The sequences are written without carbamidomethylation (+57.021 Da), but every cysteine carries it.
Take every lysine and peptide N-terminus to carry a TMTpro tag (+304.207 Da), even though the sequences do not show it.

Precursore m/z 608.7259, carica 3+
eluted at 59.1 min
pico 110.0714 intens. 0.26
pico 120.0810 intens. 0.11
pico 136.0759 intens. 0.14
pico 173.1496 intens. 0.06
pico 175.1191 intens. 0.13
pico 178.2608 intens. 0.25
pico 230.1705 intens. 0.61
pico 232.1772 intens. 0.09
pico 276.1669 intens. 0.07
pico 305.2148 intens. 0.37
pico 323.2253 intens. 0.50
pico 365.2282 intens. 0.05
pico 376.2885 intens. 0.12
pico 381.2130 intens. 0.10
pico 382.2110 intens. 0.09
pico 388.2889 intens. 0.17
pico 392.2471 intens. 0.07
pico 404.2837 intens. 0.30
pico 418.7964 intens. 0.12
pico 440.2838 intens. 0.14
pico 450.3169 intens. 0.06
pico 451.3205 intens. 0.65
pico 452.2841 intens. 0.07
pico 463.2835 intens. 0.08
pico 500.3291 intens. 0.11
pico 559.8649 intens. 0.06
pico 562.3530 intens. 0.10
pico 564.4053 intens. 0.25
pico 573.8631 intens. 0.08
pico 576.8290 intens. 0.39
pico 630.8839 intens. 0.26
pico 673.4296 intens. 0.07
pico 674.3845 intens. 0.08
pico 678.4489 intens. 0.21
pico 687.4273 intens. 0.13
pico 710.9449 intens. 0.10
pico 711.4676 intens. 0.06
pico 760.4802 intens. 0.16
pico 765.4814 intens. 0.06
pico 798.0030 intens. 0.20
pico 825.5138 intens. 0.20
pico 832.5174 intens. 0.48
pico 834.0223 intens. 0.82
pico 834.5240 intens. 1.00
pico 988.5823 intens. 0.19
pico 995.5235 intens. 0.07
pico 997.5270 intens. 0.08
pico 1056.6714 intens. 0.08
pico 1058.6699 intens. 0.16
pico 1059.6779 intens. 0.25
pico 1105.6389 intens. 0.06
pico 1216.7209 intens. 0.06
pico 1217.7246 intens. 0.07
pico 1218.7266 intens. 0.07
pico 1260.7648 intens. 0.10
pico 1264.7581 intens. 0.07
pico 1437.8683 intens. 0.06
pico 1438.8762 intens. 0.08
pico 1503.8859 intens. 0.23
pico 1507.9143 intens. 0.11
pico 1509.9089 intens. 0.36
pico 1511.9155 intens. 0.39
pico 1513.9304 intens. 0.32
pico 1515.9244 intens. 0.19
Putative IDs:
1. VKYFNIK, probability 99%
Modifications: only the fixed ones; Molecular formula: C69[13C]21H145N13[15N]6O19; Theoretical neutral mass: 1823.1491 Da; Precursor error: +3.7 ppm; Explained intensity: 28%; Bond coverage: 6 of 6; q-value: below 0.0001; Species: Mus musculus; Residues the ladder does not order: none
Ion assignments:
120.0810  immonium F
136.0759  immonium Y
305.2148  whole tag
376.2885  a1
404.2837  b1
418.7964  b2^2
451.3205  y1
500.3291  b3^2
564.4053  y2
573.8631  b4^2
630.8839  b5^2
678.4489  y3
687.4273  b6^2
710.9449  y6^2
825.5138  y4
988.5823  y5
1260.7648  b5

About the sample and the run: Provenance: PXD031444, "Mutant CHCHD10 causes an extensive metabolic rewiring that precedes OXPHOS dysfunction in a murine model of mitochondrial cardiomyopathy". Derived from Mus musculus. Digestion enzyme: trypsin. Instrument: Orbitrap Fusion Lumos, HCD.